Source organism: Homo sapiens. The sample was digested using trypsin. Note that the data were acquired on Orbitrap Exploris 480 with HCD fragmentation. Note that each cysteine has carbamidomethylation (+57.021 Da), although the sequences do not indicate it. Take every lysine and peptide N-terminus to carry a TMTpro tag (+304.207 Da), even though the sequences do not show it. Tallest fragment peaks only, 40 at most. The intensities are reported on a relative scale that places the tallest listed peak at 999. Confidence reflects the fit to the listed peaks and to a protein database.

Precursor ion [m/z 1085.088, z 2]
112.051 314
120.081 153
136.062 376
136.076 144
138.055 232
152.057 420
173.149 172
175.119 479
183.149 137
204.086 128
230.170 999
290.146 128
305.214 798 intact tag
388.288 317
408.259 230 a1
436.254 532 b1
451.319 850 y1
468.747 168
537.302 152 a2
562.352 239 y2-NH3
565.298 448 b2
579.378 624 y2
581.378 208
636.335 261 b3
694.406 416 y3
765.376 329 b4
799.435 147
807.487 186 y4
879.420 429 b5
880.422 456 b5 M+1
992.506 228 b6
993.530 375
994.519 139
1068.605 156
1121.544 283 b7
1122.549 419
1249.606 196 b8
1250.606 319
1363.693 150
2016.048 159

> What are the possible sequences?
MEAENLEQLIDQK
Conf.: 99%

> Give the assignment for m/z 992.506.
The ion b6 accounts for m/z 992.506: the first 6 residues (MEAENL), charge 1+.

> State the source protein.
Laminin subunit gamma-1 (LAMC1, P11047), residues 1291 to 1303.